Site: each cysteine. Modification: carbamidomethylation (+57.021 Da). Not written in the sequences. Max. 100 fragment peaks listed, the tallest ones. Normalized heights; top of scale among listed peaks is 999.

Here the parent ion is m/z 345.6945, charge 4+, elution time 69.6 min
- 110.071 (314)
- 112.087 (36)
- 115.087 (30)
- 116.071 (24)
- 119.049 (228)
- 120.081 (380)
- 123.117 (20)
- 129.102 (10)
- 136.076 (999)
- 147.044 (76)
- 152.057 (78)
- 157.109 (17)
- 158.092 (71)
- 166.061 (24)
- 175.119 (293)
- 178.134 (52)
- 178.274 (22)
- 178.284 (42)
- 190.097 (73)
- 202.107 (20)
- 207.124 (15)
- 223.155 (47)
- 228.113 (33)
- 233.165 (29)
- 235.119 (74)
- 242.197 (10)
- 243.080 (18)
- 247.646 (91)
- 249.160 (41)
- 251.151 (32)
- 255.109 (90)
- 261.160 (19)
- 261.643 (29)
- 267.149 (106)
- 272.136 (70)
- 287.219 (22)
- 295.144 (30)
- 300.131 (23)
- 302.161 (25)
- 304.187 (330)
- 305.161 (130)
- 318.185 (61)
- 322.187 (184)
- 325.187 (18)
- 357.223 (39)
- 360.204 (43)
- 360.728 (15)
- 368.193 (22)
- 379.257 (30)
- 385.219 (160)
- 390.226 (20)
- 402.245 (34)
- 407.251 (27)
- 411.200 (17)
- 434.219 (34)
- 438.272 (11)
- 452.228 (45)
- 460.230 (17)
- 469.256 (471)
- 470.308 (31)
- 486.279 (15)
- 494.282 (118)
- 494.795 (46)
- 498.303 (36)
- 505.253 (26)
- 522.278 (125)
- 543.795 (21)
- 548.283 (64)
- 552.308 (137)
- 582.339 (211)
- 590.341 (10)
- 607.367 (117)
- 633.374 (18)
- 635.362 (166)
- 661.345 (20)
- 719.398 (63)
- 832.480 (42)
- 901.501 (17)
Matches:
* YIDRIHIFFR 99%
Mods: none | Chemical formula: C67H98N18O14 | Calculated mass: 1378.7510 Da | Protein match: Pre-mRNA-processing-splicing factor 8 (Prpf8, Q99PV0) | Protein positions: 1091-1100 | Taxon: Mus musculus | Residues the ladder does not order: Y1-I2
Annotated peaks: 175.119 (y1), 322.187 (y2), 469.256 (y3), 582.339 (y4), 719.398 (y5), 360.204 (y5(2+)), 832.480 (y6), 494.795 (y7(2+)), 552.308 (y8(2+)), 548.283 (b4), 157.109 (y1-H2O), 158.092 (y1-NH3), 305.161 (y2-NH3), 452.228 (y3-NH3), 486.279 (y7-NH3(2+)), 543.795 (y8-NH3(2+)), 249.160 (a2), 223.155 (internal IH-CO), 233.165 (internal IF-CO), 251.151 (internal IH), 261.160 (internal IF), 267.149 (internal FF-CO), 272.136 (internal DR), 295.144 (internal FF), 385.219 (internal IDR), 407.251 (internal RIH), 498.303 (internal IDRI), 522.278 (internal DRIH), 110.071 (imm. H), 112.087 (imm. R-NH3), 120.081 (imm. F), 136.076 (imm. Y)

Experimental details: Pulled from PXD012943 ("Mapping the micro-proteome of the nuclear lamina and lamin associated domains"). Origin (species): Mus musculus. Proteins were cut into peptides with trypsin. Fragmentation was carried out by HCD, with LTQ Orbitrap as the instrument.